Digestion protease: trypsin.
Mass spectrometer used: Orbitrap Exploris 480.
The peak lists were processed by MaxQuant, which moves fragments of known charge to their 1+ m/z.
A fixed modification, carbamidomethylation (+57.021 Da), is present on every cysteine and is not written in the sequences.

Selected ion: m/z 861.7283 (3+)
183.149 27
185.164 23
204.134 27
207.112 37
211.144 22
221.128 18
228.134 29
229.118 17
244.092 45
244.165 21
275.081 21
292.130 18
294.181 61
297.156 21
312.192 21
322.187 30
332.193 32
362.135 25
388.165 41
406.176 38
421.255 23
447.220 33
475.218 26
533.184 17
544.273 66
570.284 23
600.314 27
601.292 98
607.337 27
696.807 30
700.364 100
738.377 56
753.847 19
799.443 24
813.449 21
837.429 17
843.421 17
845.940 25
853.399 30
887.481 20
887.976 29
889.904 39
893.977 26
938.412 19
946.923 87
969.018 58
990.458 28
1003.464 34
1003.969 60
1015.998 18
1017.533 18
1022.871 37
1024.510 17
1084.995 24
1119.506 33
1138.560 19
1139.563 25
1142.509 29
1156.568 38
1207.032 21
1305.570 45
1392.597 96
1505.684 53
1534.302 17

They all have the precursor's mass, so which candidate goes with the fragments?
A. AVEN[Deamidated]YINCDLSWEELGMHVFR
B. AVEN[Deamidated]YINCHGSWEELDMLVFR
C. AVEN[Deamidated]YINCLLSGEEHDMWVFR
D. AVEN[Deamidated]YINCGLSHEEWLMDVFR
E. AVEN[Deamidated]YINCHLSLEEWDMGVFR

Answer: C, AVEN[Deamidated]YINCLLSGEEHDMWVFR. For the b and y ions, the match counts are 8 for A, 8 for B, 17 for C, 8 for D and 8 for E.

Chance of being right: 95%
Ions assigned:
- 322.187: y2
- 421.255: y3
- 607.337: y4
- 738.377: y5
- 853.399: y6
- 990.458: y7
- 1119.506: y8
- 1305.570: y10
- 1392.597: y11
- 696.807: y11(2+)
- 1505.684: y12
- 889.904: y14(2+)
- 946.923: y15(2+)
- 1003.464: y16(2+)
- 1084.995: y17(2+)
- 1142.509: y18(2+)
- 1207.032: y19(2+)
- 938.412: y15-17(2+)
- 388.165: internal-INC
- 1003.969: y16(2+) iso1